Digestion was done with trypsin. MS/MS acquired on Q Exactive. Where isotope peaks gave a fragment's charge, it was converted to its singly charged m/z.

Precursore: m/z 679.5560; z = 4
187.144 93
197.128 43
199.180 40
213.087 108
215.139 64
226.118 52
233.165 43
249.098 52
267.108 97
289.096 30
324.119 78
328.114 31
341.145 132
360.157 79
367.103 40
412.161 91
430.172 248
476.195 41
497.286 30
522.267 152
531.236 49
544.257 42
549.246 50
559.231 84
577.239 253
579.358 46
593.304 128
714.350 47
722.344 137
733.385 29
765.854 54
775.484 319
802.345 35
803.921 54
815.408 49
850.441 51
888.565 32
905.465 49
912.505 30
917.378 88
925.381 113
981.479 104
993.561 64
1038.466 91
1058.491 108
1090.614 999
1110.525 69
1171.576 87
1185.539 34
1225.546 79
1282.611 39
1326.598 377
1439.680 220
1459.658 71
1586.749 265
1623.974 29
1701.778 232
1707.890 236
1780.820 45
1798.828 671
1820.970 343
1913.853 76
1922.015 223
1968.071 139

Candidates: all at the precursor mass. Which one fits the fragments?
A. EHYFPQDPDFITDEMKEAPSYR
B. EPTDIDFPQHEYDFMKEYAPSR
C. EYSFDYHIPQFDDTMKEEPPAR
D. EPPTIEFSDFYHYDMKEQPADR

EHYFPQDPDFITDEMKEAPSYR, choice A. Matched b and y fragment ions: 18 for A, 4 for B, 0 for C and 1 for D.

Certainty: confident
Assigned peaks:
m/z 522.267: y4
m/z 593.304: y5
m/z 722.344: y6
m/z 850.441: y7
m/z 981.479: y8
m/z 1110.525: y9
m/z 1225.546: y10
m/z 1326.598: y11
m/z 1439.680: y12
m/z 1586.749: y13
m/z 1701.778: y14
m/z 1798.828: y15
m/z 1913.853: y16
m/z 267.108: b2
m/z 430.172: b3
m/z 577.239: b4
m/z 802.345: b6
m/z 917.378: b7
m/z 1780.820: y15-H2O
m/z 249.098: b2-H2O
m/z 412.161: b3-H2O
m/z 559.231: b4-H2O
m/z 549.246: a4
m/z 187.144: internal IT-CO
m/z 197.128: internal IT-H2O
m/z 213.087: internal DP
m/z 215.139: internal IT
m/z 226.118: internal PQ
m/z 328.114: internal DPD
m/z 341.145: internal PQD
m/z 360.157: internal PDF